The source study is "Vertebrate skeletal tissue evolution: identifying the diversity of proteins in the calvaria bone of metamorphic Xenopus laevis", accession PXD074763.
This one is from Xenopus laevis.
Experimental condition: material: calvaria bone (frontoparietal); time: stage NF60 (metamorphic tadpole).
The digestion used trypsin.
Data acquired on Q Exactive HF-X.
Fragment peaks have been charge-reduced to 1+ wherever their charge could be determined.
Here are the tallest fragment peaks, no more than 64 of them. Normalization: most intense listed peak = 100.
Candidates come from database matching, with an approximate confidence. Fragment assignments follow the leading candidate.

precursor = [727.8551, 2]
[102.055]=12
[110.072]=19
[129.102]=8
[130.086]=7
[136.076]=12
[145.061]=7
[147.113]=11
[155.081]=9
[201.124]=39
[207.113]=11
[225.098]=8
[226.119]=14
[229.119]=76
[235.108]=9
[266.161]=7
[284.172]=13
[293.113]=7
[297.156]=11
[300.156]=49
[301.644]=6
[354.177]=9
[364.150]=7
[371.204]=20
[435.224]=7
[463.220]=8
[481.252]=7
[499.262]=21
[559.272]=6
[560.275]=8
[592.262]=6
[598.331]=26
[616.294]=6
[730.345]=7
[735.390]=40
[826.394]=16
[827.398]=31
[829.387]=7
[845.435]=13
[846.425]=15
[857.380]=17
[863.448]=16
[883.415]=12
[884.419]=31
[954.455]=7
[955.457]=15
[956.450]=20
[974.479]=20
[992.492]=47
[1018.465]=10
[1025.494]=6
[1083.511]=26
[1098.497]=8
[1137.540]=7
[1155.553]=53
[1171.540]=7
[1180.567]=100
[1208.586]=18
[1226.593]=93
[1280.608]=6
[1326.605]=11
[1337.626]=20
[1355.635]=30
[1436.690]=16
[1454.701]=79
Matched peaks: {"102.055": "immonium E", "110.072": "immonium H", "129.102": "y1-H2O", "130.086": "y1-NH3", "136.076": "immonium Y", "147.113": "y1", "201.124": "a2", "207.113": "internal AY-CO", "225.098": "internal SH", "229.119": "b2", "235.108": "internal AY", "266.161": "y2-H2O", "284.172": "y2", "293.113": "internal YE", "300.156": "b3", "354.177": "y3-NH3", "364.150": "internal EAY", "371.204": "y3", "435.224": "a4", "463.220": "b4", "481.252": "y4-H2O", "499.262": "y4", "592.262": "b5", "598.331": "y5", "735.390": "y6", "829.387": "a7", "845.435": "y7-H2O", "846.425": "y7-NH3", "857.380": "b7", "863.448": "y7", "956.450": "b8", "974.479": "y8-H2O", "992.492": "y8", "1137.540": "y9-H2O", "1155.553": "y9", "1171.540": "b10", "1208.586": "y10-H2O", "1226.593": "y10", "1337.626": "y11-H2O", "1355.635": "y11", "1454.701": "parent"}
Putative peptide: VEAYEQHVQSHK [confident]
Elemental formula: C63H95N19O21 | Observed mass: 1453.696 Da | Termini: one end was not made by the enzyme | Residues whose order the peaks leave open: none